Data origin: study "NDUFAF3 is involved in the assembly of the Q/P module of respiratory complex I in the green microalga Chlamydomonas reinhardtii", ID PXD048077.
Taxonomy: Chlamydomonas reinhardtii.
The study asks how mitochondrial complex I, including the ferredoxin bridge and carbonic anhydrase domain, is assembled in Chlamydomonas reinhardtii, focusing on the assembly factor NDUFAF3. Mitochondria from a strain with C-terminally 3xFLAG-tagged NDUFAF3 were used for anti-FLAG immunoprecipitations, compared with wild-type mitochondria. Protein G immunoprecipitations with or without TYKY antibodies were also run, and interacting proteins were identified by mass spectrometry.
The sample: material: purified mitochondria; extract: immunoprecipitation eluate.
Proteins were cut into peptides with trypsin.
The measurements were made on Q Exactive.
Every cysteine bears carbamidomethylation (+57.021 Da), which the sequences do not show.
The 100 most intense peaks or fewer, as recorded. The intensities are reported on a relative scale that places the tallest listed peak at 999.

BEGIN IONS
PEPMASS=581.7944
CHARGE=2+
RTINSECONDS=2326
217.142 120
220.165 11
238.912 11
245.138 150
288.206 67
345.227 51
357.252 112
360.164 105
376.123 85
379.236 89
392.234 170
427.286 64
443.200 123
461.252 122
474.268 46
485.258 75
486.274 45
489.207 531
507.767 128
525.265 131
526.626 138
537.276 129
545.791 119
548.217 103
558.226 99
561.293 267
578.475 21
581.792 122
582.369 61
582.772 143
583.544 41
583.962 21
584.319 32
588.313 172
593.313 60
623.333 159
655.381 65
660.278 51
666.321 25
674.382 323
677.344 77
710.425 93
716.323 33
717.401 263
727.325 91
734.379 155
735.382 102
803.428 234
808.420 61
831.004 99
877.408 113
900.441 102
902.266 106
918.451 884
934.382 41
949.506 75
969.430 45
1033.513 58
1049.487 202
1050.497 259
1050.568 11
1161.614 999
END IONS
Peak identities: 288.21 y2 | 345.23 y3 | 474.27 y4 | 561.29 y5 | 674.38 y6 | 803.43 y7 | 918.45 y8 | 1049.49 y9 | 360.16 b3 | 489.21 b4 | 900.44 y8-H2O | 581.79 precursor++ | 1050.50 y9 isotope
Possible sequences:
1. IMDELSEGLR (prob. 0.99)
Mods: none
Mass error: +3.7 ppm
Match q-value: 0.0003
Protein: alanine--glyoxylate transaminase (CHLRE_06g294650v5, A8JFJ2)
Position in protein: 89-98
Neutral mass: 1161.574 Da
Order not shown by the fragments: L9-R10